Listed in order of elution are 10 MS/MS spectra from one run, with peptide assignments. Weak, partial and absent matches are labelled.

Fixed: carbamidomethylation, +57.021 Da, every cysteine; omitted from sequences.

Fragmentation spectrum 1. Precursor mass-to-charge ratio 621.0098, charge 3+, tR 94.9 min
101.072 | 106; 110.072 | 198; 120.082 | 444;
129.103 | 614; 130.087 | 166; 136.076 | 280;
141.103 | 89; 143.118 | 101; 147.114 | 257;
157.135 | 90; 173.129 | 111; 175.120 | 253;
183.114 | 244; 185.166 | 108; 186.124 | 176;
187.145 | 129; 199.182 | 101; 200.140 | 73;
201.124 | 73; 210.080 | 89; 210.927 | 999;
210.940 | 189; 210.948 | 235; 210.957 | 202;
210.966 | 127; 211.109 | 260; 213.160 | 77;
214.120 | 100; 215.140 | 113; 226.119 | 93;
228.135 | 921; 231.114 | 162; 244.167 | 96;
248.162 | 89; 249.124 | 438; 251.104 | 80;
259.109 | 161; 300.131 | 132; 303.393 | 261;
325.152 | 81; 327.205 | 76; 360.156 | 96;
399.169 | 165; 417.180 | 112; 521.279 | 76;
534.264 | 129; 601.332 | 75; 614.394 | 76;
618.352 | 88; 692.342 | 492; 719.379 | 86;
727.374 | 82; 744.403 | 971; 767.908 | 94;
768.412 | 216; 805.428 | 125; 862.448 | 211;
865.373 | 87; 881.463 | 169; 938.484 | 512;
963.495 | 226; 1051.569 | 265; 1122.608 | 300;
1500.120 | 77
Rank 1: LNVNGGAIALGHPLGASGSR [99%]
Molecular formula: C79H133N27O25
Organism: Drosophila melanogaster
Interpreted peaks: y8 (744.40); b2 (228.14); y10 (938.48); y12 (1122.61); y11 (1051.57); b2-NH3 (211.11); y1 (175.12); imm. H (110.07); y9 (881.46); int. NGGA (300.13); y6 (534.26); y17++ (767.91); y13++ (618.35); y8-NH3 (727.37); b3 (327.21); a2 (200.14)

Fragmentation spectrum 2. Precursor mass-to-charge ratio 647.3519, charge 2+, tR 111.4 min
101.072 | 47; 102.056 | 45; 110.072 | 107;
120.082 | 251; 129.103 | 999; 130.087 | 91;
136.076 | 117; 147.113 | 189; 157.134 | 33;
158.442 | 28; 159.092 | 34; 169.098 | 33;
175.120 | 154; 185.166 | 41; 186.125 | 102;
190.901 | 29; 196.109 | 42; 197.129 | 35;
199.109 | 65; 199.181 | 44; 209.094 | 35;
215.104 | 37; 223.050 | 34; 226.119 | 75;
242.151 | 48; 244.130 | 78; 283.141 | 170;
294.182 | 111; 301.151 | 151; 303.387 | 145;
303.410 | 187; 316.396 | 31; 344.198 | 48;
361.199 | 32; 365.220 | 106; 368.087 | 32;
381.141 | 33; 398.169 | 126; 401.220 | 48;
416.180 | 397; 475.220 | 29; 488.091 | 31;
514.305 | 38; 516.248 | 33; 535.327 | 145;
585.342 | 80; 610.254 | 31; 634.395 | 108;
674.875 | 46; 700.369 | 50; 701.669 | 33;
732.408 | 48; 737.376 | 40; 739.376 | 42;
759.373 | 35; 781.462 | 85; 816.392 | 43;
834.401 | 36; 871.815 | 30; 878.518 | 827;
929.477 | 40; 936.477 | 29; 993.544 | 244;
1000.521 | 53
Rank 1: DGKDPFVGLAFK [99%]
Molecular formula: C61H92N14O17
Organism: Drosophila melanogaster
Interpreted peaks: y1-H2O (129.10); y8 (878.52); b4 (416.18); imm. F (120.08); y9 (993.54); y1 (147.11); b3-H2O (283.14); b3 (301.15); y5 (535.33); b4-H2O (398.17); y2 (294.18); y6 (634.40); y3 (365.22); int. GK (186.13); y1-NH3 (130.09); y7 (781.46); int. PFVGLA (585.34); int. KD (244.13); b10 (1000.52); int. PFVG (401.22); int. GLA (242.15); int. PFV (344.20); b8 (816.39); b9 (929.48); int. PFVGL (514.31); b7 (759.37)

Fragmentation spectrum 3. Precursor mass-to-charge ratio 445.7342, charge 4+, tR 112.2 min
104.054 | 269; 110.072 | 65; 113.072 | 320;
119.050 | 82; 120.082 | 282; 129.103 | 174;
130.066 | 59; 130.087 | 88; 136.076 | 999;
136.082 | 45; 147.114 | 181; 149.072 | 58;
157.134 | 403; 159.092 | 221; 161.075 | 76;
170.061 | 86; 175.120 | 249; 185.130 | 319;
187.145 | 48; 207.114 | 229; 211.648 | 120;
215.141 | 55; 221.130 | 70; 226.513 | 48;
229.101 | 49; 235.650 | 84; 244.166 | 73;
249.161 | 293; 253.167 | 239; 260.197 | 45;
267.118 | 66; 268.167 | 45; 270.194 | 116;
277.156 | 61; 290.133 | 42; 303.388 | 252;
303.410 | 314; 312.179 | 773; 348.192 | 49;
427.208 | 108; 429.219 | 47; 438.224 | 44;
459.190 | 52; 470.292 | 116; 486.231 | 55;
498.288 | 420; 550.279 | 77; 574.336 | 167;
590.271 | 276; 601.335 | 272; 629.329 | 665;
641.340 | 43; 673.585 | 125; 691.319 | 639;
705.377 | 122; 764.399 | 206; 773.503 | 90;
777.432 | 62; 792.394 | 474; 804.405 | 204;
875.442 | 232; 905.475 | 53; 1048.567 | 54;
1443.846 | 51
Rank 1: IRPMMYIALTYDHR [99%]
Molecular formula: C80H126N22O20S2
Organism: Drosophila melanogaster
Interpreted peaks: imm. Y (136.08); y2 (312.18); b5 (629.33); y5 (691.32); b6 (792.39); b4 (498.29); int. IA-CO (157.13); int. IA (185.13); int. YI-CO (249.16); y4 (590.27); a5 (601.34); imm. M (104.05); y1 (175.12); b2-NH3 (253.17); y7 (875.44); a6 (764.40); y6 (804.41); b2 (270.19); a4 (470.29); y3 (427.21); imm. H (110.07); int. YI (277.16); int. LT (215.14); b7 (905.48); int. PM (229.10); int. YIA (348.19); int. LT-CO (187.15); y7-H2O++ (429.22); y7++ (438.22)

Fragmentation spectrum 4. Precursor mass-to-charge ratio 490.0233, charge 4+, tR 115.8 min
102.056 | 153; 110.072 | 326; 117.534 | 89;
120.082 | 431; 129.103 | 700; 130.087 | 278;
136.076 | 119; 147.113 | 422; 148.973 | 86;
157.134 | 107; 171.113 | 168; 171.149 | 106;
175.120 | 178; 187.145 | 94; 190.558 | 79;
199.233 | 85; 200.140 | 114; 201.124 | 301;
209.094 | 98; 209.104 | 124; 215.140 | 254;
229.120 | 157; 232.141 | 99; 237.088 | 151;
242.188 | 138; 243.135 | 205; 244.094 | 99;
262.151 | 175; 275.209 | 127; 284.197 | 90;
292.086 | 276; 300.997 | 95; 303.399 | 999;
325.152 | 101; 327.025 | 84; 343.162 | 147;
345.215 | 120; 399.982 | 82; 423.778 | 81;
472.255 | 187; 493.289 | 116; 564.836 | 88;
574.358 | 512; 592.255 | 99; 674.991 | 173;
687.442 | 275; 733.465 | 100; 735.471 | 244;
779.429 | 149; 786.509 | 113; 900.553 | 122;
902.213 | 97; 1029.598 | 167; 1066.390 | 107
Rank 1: EKNTQEVVENVIGELKK [99%]
Molecular formula: C84H145N23O30
Organism: Drosophila melanogaster
Interpreted peaks: y1-H2O (129.10); y5 (574.36); y1 (147.11); y1-NH3 (130.09); y6 (687.44); int. KNTQ (472.26); y9 (1029.60); a1 (102.06); int. VEN (343.16); y2 (275.21); y8 (900.55); y7 (786.51); int. VEN-H2O (325.15); y10++ (564.84)

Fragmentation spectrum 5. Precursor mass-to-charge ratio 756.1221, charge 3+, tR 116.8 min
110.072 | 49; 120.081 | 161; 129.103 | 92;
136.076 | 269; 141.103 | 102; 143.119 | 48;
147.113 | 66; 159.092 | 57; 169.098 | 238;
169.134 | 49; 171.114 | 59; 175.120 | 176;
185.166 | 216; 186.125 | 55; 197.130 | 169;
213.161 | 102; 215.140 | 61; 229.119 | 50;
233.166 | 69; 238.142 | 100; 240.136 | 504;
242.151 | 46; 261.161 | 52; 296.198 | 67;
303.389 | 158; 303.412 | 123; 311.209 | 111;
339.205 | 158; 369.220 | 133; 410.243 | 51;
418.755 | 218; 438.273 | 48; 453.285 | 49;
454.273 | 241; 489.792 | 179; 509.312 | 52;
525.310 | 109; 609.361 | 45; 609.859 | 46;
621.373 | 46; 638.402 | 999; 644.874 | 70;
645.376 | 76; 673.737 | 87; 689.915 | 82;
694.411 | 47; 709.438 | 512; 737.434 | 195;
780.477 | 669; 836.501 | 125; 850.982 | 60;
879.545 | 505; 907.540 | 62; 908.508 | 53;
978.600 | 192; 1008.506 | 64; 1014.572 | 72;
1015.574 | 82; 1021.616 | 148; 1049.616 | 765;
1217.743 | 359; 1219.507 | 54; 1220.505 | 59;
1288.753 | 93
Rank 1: REPLVAAVAAAPAAVVAAPAPVVR [99%]
Molecular formula: C103H176N30O27
Organism: Drosophila melanogaster
Interpreted peaks: y6 (638.40); b11 (1049.62); y8 (780.48); y7 (709.44); y9 (879.55); b4-NH3++ (240.14); y13 (1217.74); b9++ (454.27); int. AP (169.10); b8++ (418.76); int. LV-CO (185.17); b7 (737.43); b10++ (489.79); y1 (175.12); int. PV (197.13); int. PAAV (339.21); a11 (1021.62); b7++ (369.22); b8 (836.50); b11++ (525.31); int. AP-CO (141.10); int. LV (213.16); b14 (1288.75); b14++ M+1 (645.38); b14++ (644.87); int. PVV (296.20); b9 (907.54); int. VA (171.11); int. PAAVVA (509.31); b8-NH3++ (410.24); y4-NH3 (453.29); int. PV-CO (169.13); int. VA-CO (143.12); int. PAAVV (438.27); b15++ (694.41); b13++ M+1 (609.86); int. VAA (242.15); y6-NH3 (621.37); b13++ (609.36)

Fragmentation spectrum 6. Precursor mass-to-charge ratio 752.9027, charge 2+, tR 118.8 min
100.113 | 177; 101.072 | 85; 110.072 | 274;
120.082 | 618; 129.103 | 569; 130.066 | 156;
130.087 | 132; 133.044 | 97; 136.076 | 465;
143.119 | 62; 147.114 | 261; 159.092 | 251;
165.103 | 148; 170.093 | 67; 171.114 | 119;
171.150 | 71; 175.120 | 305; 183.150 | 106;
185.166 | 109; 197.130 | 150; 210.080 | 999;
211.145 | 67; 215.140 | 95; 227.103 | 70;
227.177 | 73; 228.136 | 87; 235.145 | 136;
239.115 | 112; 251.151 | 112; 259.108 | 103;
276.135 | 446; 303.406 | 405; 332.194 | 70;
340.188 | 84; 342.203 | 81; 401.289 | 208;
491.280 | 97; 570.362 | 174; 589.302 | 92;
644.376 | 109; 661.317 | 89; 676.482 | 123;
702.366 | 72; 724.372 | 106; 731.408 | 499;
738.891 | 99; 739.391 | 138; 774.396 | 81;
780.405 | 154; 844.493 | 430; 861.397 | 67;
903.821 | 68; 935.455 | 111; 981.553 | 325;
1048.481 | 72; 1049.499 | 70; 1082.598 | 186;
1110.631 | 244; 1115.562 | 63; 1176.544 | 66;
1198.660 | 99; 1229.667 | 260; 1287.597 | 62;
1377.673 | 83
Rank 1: FQFTHLSAGDLLR [99%]
Molecular formula: C69H105N19O19
Organism: Drosophila melanogaster
Interpreted peaks: imm. F (120.08); y7 (731.41); b2 (276.14); y8 (844.49); y9 (981.55); y1 (175.12); imm. H (110.07); y11 (1229.67); y3 (401.29); y10 (1082.60); y6 (644.38); b2-NH3 (259.11); y9++ (491.28); b5 (661.32); imm. Q (101.07); b6 (774.40); int. DLL (342.20)

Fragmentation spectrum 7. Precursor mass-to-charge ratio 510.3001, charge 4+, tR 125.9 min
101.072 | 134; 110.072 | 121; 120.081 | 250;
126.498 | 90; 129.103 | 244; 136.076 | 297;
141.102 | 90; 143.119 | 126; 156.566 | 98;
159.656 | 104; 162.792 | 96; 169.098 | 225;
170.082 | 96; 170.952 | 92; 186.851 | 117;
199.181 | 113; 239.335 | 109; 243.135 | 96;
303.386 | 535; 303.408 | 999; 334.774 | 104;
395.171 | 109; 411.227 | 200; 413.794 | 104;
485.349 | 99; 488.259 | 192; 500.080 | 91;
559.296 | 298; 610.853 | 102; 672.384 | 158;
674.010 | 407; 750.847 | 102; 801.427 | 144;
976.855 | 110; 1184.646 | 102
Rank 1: KISSVQSIIPALELANAQR [60%]
Interpreted peaks: y5 (559.30); y4 (488.26); y6 (672.38); y7 (801.43); imm. Q (101.07)

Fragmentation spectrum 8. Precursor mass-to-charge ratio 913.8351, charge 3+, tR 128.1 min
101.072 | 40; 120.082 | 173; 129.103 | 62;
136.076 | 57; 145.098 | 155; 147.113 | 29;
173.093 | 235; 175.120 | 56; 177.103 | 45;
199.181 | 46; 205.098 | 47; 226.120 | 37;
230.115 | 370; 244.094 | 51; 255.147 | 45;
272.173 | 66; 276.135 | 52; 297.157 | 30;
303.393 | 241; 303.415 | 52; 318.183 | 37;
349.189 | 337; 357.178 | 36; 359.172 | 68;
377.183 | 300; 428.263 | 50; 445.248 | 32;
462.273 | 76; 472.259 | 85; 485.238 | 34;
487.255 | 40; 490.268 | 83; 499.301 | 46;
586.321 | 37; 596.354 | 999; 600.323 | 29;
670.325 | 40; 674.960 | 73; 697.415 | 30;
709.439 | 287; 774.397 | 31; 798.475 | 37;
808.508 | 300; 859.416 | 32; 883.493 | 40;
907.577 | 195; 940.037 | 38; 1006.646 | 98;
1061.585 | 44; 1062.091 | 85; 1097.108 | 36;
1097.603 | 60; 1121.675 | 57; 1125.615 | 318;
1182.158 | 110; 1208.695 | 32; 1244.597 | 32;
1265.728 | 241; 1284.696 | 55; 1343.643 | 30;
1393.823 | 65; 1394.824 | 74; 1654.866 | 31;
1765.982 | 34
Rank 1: TAGFIGADQLGDSLKGSDVVVIPAGVPR [99%]
Molecular formula: C121H199N33O39
Organism: Drosophila melanogaster
Interpreted peaks: y6 (596.35); b3 (230.12); a4 (349.19); y23++ (1125.62); y8 (808.51); b4 (377.18); y7 (709.44); y13 (1265.73); b2 (173.09); y9 (907.58); imm. F (120.08); a2 (145.10); y24++ (1182.16); y10 (1006.65); y21++ M+1 (1062.09); b5-H2O (472.26); b5 (490.27); a5 (462.27); y14 M+1 (1394.82); b4-H2O (359.17); y2 (272.17); y14 (1393.82); y22++ M+1 (1097.60); y11 (1121.68); y1 (175.12); int. AGF (276.14); int. DQ (244.09); y4 (428.26); int. GF (205.10); y5 (499.30); int. GF-CO (177.10); y2-NH3 (255.15); y21++ (1061.59); y18++ (883.49); imm. Q (101.07); y19++ (940.04); int. GFI (318.18); int. PAG (226.12); y22++ (1097.11); int. DQL (357.18); y18 (1765.98); y12 (1208.70); y14++ (697.42); b7-H2O (600.32)

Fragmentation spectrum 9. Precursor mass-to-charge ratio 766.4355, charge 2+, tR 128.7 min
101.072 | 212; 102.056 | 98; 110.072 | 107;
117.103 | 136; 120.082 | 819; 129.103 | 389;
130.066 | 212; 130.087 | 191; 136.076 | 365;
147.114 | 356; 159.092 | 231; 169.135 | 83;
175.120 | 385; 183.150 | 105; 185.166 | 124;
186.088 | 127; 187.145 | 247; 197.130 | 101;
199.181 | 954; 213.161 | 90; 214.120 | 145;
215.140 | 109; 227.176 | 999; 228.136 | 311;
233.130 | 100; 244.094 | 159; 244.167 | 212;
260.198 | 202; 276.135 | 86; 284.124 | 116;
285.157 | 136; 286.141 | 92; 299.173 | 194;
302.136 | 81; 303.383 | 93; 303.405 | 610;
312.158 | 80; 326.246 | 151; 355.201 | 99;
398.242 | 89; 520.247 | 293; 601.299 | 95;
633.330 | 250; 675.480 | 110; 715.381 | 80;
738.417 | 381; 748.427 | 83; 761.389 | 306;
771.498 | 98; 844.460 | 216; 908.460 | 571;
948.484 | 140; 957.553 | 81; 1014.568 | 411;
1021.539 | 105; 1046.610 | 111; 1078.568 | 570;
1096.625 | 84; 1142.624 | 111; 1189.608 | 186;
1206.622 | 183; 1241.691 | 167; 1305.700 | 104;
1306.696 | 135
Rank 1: LIVQGLFQIM[Oxidation]EPK [99%]
Molecular formula: C71H118N16O19S
Organism: Drosophila melanogaster
Interpreted peaks: b2 (227.18); a2 (199.18); imm. F (120.08); y7 (908.46); y9 (1078.57); y9-CH4SO (1014.57); y1-H2O (129.10); y1 (147.11); int. VQ (228.14); y6 (761.39); y4 (520.25); y5 (633.33); y7-CH4SO (844.46); imm. Q (101.07); y2 (244.17); int. QGL (299.17); y1-NH3 (130.09); y10-NH3 (1189.61); y10 (1206.62); y11-CH4SO (1241.69); b3 (326.25); int. VQG (285.16); y11 M+1 (1306.70); int. QG (186.09); int. IV-CO (185.17); b10-NH3 (1142.62); y8 (1021.54); y11 (1305.70); y3-H2O (355.20); imm. E (102.06); int. IV (213.16); int. IVQG (398.24); int. FQ (276.14)

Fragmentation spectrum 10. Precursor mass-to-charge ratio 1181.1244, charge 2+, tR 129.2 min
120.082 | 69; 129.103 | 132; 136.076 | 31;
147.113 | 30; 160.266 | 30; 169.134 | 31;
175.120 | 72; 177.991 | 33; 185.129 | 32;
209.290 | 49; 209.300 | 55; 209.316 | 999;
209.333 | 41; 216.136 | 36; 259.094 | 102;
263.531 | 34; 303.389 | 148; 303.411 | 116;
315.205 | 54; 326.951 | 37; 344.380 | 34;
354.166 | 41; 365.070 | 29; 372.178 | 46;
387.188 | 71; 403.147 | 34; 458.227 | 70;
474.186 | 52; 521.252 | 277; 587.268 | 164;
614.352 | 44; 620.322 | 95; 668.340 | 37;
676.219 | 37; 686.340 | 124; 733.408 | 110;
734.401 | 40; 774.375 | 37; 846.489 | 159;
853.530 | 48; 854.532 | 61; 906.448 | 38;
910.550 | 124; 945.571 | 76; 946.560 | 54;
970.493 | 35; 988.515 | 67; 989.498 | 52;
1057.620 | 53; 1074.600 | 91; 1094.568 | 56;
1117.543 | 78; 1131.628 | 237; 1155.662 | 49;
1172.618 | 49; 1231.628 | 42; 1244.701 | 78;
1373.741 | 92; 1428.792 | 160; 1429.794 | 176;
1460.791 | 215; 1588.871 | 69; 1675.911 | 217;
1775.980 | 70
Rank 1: ALSDAEVSKSEIGEVLLVGGMTR [99%]
Molecular formula: C100H173N27O36S
Organism: Drosophila melanogaster
Interpreted peaks: y5 (521.25); y11 (1131.63); y16 (1675.91); y14 (1460.79); b6 (587.27); y8 (846.49); b7 (686.34); y7 (733.41); y6 (620.32); y13 (1373.74); y10 (1074.60); y12 (1244.70); b11 (1117.54); y9 (945.57); y1 (175.12); b4 (387.19); b5 (458.23); y15 (1588.87); int. VSK (315.21); parent-NH3++ (1172.62); y12-NH3++ (614.35); int. SK (216.14); b10-H2O (970.49); int. SDAE (403.15); b2 (185.13)

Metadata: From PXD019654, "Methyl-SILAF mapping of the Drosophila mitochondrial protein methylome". The specimen is from Drosophila melanogaster. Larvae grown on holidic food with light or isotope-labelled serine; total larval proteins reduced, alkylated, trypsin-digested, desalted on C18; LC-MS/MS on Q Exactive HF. Proteins were digested with trypsin. Fragmentation type: HCD.